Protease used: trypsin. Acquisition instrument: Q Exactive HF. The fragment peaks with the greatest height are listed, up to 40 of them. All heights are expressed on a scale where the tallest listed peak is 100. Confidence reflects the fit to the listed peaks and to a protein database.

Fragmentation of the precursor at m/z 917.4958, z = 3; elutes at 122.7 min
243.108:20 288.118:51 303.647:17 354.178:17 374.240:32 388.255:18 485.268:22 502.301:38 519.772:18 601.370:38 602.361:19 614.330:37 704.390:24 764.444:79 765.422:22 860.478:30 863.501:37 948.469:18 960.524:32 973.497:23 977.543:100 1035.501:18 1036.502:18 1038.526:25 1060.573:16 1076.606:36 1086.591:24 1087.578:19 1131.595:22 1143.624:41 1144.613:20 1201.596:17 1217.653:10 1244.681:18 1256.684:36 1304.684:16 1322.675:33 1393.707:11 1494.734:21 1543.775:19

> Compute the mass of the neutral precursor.
The value is 2749.466 Da, the product of (m/z − 1.00728) and 3.

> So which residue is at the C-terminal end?
K, that is, lysine.

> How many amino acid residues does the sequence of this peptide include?
Peptide length = 24 residues.

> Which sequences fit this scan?
1. VKFNLENQLGITADMVNVYVQNIK 90%

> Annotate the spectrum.
int(NQ) at 243.108 | int(TAD) at 288.118 | y3 at 374.240 | y4-NH3 at 485.268 | y4 at 502.301 | y5 at 601.370 | b5 at 602.361 | y6 at 764.444 | y7 at 863.501 | y8-NH3 at 960.524 | b8 at 973.497 | y8 at 977.543 | y9 at 1076.606 | b9 at 1086.591 | y20²⁺ at 1131.595 | b10 at 1143.624 | b11 at 1256.684 | y11-H2O at 1304.684 | y11 at 1322.675 | y12 at 1393.707 | y13 at 1494.734

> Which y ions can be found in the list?
y3, y4, y5, y6, y7, y8, y9, y11, y12, y13 and y20.

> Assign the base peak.
m/z: 977.543 | Ion: y8 | Description: the last 8 residues (NVYVQNIK), charge 1+